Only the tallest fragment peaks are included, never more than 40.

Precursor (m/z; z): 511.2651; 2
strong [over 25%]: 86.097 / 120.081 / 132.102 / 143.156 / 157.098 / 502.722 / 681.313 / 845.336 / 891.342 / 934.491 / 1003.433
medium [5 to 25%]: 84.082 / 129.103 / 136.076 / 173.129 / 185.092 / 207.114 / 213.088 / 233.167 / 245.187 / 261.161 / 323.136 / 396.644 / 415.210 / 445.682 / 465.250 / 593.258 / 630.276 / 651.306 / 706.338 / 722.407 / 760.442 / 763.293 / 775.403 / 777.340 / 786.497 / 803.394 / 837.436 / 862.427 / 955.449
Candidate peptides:
- SPDDSKFLL | secure, 99%
Monoisotopic mass: 1020.5128 Da
Precursor mass error: +2.8 ppm
Share of listed intensity explained: 34%
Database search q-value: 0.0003
Protein: Phosphatidylinositide phosphatase SAC2 (INPP5F, Q9Y2H2)
Organism: Homo sapiens
Observed mass: 1020.516 Da
Order taken from the database: D4-K6
Fragment assignments: 132.10 y1, 245.19 y2, 722.41 y6, 837.44 y7, 934.49 y8, 185.09 b2, 630.28 b6, 777.34 b7, 157.10 a2, 84.08 immonium K-NH3, 86.10 immonium L/I, 120.08 immonium F

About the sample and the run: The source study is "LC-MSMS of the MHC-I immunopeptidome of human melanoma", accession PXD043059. The sample is from Homo sapiens. Sample details: extract: MHC class I immunoprecipitated peptides. The peptides were analyzed without enzymatic digestion. What were the spectra measured on? orbitrap.